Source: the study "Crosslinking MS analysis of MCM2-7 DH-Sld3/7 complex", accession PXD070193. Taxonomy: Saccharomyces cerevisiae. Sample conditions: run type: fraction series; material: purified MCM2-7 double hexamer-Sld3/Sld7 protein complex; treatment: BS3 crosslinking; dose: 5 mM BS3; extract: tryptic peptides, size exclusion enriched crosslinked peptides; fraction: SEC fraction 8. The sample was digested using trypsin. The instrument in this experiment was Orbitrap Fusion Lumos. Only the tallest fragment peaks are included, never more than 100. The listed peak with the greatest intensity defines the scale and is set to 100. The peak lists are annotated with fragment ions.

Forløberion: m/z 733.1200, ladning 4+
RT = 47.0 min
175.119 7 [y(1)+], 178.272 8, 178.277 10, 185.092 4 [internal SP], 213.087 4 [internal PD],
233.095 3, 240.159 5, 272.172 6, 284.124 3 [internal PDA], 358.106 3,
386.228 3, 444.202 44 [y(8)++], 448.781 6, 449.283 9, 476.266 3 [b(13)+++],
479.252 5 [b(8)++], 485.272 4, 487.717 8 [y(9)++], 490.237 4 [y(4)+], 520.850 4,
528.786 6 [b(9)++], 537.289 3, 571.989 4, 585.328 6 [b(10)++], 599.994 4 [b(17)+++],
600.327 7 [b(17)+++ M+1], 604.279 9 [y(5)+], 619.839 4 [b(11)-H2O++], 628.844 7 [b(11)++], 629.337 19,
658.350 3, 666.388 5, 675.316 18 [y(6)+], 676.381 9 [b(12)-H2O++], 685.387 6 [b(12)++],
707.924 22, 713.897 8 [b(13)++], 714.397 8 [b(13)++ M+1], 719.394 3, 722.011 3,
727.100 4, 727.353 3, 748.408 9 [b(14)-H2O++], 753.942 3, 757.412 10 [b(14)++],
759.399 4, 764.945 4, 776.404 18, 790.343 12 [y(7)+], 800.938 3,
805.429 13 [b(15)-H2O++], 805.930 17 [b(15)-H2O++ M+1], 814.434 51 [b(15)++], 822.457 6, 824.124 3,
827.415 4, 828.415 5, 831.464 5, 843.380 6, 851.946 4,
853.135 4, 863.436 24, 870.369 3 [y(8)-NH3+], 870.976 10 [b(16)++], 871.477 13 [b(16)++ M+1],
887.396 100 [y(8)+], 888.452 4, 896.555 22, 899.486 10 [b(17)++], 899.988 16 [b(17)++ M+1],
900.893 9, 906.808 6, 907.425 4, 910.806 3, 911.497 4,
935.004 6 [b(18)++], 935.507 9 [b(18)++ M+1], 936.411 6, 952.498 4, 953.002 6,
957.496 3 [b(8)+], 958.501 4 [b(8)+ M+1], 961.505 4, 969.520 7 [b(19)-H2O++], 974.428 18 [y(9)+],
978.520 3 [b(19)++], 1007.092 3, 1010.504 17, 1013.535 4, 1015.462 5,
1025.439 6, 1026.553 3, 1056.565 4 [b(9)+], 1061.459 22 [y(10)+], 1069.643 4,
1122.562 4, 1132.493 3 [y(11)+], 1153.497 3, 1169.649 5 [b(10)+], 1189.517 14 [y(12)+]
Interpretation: KISFLAC[Carbamidomethyl]HVISIGSNIGASSPDANSNNR - confident, 99%
Theoretical neutral mass: 2928.4512 Da
Error: -0.1 ppm
Matched intensity: 61%
Cleavages seen: 18 of 27
Protein's organism: Saccharomyces cerevisiae
Specificity: one end was not made by the enzyme